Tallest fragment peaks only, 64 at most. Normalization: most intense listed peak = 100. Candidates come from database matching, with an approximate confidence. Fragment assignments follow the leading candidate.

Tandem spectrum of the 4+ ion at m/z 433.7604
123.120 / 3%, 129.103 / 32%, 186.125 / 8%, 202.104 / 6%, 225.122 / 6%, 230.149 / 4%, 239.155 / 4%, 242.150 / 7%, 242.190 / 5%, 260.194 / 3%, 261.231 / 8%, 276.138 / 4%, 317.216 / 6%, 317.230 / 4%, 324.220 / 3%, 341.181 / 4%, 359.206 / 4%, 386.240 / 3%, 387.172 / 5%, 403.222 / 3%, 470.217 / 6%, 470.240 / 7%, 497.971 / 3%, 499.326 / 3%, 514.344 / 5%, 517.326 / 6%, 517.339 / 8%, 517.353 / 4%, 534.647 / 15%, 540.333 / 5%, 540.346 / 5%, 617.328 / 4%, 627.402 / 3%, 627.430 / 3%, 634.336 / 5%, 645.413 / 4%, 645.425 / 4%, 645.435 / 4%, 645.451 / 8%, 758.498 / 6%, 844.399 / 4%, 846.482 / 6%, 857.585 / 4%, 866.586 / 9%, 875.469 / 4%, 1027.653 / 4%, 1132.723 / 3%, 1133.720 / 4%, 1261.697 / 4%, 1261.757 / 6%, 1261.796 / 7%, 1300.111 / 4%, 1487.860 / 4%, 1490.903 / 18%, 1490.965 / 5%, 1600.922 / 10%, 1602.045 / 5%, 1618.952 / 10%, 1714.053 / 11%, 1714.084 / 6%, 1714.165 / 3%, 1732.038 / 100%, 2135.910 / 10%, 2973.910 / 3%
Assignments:
260.194	y2
317.216	y3
517.339	y5
645.425	y6
758.498	y7
857.585	y8
1132.723	y10
1261.757	y11
1490.903	y13
1618.952	y14
540.333	y14^3+
242.150	b2
875.469	b7
1600.922	b14
242.190	y2-18
499.326	y5-18
627.430	y6-18
225.122	b2-17
1732.038	precursor
386.240	KSLG internal
1133.720	y10 M+1
Interpretation: LQTKEFQVLKSLGKL (confidence 99%)
Modified residues: none
Elemental formula: C80H138N20O22
Calculated mass: 1731.0295 Da
Precursor error: -9.8 ppm
Intensity explained: 46%
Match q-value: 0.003
Protein's organism: Homo sapiens

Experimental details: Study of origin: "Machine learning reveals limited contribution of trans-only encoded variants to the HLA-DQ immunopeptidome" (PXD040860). Sample organism: Homo sapiens. HLA-DQ affinity purification with SPVL3 antibody from cell pellets, acid elution, offline C18 RP-HPLC fractionation at pH 2 (2-min fractions), with iRT peptides added; nanoLC C18 gradient, TripleTOF 5600, positive mode IDA with CID. Recorded for this sample: run type: fraction series; strain: IHW09072; material: HLA-homozygous B lymphoblastoid cells; medium: RPMI with 15% fetal bovine serum and sodium pyruvate; extract: HLA-DQ-bound peptides (SPVL3 antibody affinity eluate); fraction: RP-HPLC fraction 24. Protease: none. Spectra were acquired on TripleTOF 5600.